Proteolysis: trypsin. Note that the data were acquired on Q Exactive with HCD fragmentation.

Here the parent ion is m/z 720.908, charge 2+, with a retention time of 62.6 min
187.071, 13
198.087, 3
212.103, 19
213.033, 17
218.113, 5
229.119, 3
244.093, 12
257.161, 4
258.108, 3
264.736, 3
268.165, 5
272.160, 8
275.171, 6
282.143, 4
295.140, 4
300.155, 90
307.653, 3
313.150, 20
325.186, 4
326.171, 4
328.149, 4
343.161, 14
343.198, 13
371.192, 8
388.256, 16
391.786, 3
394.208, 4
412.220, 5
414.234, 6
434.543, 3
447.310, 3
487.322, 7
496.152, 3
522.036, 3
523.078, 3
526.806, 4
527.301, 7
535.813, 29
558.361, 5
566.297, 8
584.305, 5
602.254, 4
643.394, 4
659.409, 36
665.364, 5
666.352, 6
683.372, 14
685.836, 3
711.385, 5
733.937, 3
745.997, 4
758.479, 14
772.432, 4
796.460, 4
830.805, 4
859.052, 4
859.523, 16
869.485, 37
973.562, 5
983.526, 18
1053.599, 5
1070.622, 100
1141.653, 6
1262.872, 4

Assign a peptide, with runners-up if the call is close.
1. ADLAPNTVTAVLQK [almost certain]

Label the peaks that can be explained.
187.071 b(2), 212.103 int. PN, 229.119 int. DL, 257.161 y(2)-H2O, 272.160 a(3), 275.171 y(2), 282.143 b(3)-H2O, 295.140 int. PNT-H2O, 300.155 b(3), 313.150 int. PNT, 343.198 a(4), 371.192 b(4), 388.256 y(3), 412.220 int. PNTV, 487.322 y(4), 526.806 y(10)-H2O++, 527.301 y(10)-NH3++, 535.813 y(10)++, 558.361 y(5), 584.305 int. PNTVTA, 659.409 y(6), 758.479 y(7), 859.523 y(8), 973.562 y(9), 1053.599 y(10)-NH3, 1070.622 y(10), 1141.653 y(11)

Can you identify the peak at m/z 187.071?
The peak at m/z 187.071 belongs to b(2), i.e. the first 2 residues (AD), charge 1+.

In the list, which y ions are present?
y2, y3, y4, y5, y6, y7, y8, y9, y10 and y11.